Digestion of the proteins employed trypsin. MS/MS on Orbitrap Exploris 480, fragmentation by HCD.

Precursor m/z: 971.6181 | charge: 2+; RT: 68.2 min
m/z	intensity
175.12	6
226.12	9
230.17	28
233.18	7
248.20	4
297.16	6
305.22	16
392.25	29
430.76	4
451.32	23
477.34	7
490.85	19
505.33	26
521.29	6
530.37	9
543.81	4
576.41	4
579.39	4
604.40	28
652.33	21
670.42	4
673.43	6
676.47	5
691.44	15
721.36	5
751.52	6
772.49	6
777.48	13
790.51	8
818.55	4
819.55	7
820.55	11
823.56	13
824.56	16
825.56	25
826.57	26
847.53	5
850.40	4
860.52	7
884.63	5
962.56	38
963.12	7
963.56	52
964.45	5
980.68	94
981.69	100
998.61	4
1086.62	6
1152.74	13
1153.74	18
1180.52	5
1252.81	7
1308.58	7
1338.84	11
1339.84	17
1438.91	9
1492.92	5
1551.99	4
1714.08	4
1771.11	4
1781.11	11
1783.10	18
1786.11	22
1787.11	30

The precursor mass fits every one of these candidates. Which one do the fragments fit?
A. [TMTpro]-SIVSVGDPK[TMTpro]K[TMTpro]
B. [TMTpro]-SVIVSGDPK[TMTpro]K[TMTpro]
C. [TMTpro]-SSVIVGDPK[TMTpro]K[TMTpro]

A fits best. Compare the matched b and y ions: 11 for A, 9 for B and 8 for C.

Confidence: 0.99
Fragment ions:
* 981.69 = y3 13C
* 980.68 = y3
* 962.56 = b7
* 392.25 = b1
* 604.40 = b3
* 505.33 = b2
* 451.32 = y1
* 1153.74 = y5 13C
* 1339.84 = y7 13C
* 305.22 = cleaved tag
* 691.44 = b4
* 1152.74 = y5
* 1338.84 = y7
* 790.51 = b5
* 477.34 = a2
* 963.12 = precursor-17^2
* 772.49 = b5-18
* 673.43 = b4-18
* 847.53 = b6
* 576.41 = a3